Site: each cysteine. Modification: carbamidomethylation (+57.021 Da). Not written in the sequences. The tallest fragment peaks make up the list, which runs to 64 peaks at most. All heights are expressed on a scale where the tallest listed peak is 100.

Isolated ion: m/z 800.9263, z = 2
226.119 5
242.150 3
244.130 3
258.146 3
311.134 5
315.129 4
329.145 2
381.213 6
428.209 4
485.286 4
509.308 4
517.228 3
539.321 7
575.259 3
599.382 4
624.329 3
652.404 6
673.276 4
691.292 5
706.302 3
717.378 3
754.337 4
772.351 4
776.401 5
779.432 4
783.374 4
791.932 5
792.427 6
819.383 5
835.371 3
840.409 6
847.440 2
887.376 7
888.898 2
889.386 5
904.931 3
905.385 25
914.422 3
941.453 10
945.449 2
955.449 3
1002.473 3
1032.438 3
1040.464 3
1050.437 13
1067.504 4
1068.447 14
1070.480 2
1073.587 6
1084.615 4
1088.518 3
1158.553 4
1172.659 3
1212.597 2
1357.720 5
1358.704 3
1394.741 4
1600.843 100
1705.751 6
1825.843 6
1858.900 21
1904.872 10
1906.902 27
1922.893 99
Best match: DKSGEGSIDLPIIEK
ID confidence: highly likely, 90%
Chemical formula: C69H117N17O26
Calculated monoisotopic mass: 1599.8356 Da
Error: +1.5 ppm
Share of listed intensity explained: 28%
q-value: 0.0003
Neutral mass: 1599.838 Da
Assignments: 226.12 (b2-H2O), 244.13 (b2), 258.15 (y2-H2O), 517.23 (b5), 599.38 (y5), 791.93 (prec-H2O++), 792.43 (prec-NH3++), 889.39 (b9), 1002.47 (b10), 1084.62 (y10), 1212.60 (b12), 1357.72 (y13), 1600.84 (prec)

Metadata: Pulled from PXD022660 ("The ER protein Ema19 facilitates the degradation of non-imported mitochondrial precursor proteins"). Organisms in this study: Chlamydomonas reinhardtii and Saccharomyces cerevisiae. Experimental condition: material: cell lysate; medium: full medium with 2% glucose; extract: GFP-Trap co-immunoprecipitation, on-bead tryptic digest. Protease: trypsin. Instrument: Q Exactive HF. The peak lists were processed by MaxQuant, which moves fragments of known charge to their 1+ m/z.